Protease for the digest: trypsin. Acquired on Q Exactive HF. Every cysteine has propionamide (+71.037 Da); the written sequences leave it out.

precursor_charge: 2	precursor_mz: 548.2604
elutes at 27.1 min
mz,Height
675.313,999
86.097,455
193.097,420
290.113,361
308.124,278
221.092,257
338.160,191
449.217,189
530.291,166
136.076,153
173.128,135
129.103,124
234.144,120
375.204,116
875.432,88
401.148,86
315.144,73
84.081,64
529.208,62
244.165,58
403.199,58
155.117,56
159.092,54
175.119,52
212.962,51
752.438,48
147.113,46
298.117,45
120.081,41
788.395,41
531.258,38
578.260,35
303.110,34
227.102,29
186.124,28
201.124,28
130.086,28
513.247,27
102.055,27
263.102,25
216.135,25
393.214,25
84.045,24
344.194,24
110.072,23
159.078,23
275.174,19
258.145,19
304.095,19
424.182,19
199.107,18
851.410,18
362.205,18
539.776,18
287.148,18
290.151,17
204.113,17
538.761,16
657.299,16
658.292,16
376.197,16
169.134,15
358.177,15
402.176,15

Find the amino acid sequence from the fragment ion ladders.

The precursor ion (m/z 548.2604, charge 2+) has a neutral mass of 1094.506 Da.

y ions: C-terminus first, starting mass water plus a proton (19.018):
y1 147.113: +128.095 = K
y2 275.174: +128.061 = Q
y3 449.217: +174.043 = C(+71.04)
y4 578.260: +129.043 = E
y5 675.313: +97.053 = P
y6 788.395: +113.082 = L/I
y7 875.432: +87.037 = S
Going from the last y ion to the whole peptide (MH+): 220.08 = possibly G + Y

The b series is read from the N-terminus and starts from a proton (1.007):
b2 221.092: +220.085 = possibly G + Y
b3 308.124: +87.032 = S

Sequence with mass gaps: [220.085 Da]SLPECQK. I and L are not distinguished.

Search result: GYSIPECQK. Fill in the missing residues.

GY accounts for the 220.085 gap (calc. 220.085).
Whole peptide: calculated 1094.507 Da, measured 1094.506.

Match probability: 99%
Peaks accounted for: 84.05 immonium E-H2O | 84.08 immonium K-NH3 | 86.10 immonium L/I | 102.06 immonium E | 129.10 y1-H2O | 130.09 y1-NH3 | 136.08 immonium Y | 147.11 y1 | 173.13 internal SI-CO | 193.10 a2 | 199.11 internal PE-CO | 201.12 internal SI | 221.09 b2 | 227.10 internal PE | 258.15 y2-NH3 | 275.17 y2 | 290.11 b3-H2O | 303.11 internal CQ | 304.10 internal EC | 308.12 b3 | 338.16 y5 2+ | 401.15 internal PEC | 403.20 b4-H2O | 449.22 y3 | 529.21 internal PECQ | 578.26 y4 | 657.30 y5-H2O | 658.29 y5-NH3 | 675.31 y5 | 788.40 y6 | 875.43 y7